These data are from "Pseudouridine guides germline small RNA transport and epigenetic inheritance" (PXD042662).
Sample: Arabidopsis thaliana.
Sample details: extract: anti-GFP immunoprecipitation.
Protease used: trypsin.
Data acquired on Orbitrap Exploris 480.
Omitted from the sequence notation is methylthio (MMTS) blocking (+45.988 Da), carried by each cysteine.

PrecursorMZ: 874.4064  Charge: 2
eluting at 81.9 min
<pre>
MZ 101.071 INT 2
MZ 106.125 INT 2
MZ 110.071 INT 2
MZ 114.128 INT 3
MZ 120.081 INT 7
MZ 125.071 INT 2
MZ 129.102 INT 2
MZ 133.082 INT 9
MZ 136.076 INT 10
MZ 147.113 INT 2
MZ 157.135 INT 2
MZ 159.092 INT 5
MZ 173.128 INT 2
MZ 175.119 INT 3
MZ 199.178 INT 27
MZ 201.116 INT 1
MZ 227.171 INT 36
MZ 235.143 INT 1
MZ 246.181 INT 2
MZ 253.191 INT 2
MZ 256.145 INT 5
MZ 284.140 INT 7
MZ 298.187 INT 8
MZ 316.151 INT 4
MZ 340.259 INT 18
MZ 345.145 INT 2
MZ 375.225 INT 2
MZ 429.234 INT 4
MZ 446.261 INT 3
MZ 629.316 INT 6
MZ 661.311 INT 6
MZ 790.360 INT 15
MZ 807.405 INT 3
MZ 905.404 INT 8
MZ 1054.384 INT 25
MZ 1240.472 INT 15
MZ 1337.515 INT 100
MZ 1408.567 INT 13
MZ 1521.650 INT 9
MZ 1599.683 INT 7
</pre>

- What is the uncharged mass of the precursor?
  (m/z − 1.00728) × 2 = 1746.798 Da.

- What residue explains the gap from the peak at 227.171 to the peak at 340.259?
  Between the peaks lies a gap of 113.088, matching leucine or isoleucine (L/I), for which the residue mass is 113.084.

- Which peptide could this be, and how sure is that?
  LILAPWCDEEEVER 99%

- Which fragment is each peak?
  {"immonium W": 159.092, "y1": 175.119, "a2": 199.178, "b2": 227.171, "internal PW-CO": 256.145, "internal PW": 284.140, "b3": 340.259, "y5": 661.311, "y6": 790.360, "y8": 1054.384, "y9": 1240.472, "y10": 1337.515, "y11": 1408.567, "y12": 1521.650}

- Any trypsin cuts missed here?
  No missed sites.

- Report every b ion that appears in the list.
  b2 and b3.

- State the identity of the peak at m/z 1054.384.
  The signal at m/z 1054.384 corresponds to y8, namely the last 8 residues (CDEEEVER), charge 1+.

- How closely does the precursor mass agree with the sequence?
  Against the calculated m/z of 874.4051, the error is +1.5 ppm.